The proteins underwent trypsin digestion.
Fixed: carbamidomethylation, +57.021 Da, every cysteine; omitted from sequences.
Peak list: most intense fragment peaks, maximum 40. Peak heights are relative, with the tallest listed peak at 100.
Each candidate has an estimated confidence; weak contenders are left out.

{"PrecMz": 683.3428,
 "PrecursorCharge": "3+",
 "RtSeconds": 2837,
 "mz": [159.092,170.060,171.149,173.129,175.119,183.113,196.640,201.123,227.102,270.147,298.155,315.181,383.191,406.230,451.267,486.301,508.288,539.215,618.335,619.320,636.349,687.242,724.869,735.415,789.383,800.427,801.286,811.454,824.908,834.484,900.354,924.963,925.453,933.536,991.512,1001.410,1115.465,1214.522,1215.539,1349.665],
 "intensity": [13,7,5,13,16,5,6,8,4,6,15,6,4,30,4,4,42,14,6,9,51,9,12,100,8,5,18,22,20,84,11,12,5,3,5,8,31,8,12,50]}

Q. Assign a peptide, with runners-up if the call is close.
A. WKPESEEDNVVVQGYIR
Probability: 0.99
Runners-up: none found

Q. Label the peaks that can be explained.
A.
m/z 159.092: imm. W
m/z 175.119: y1
m/z 227.102: int PE
m/z 298.155: b2-NH3
m/z 315.181: b2
m/z 451.267: y3
m/z 508.288: y4
m/z 619.320: y5-NH3
m/z 636.349: y5
m/z 687.242: int PESEED
m/z 735.415: y6
m/z 834.484: y7
m/z 1115.465: b9
m/z 1214.522: b10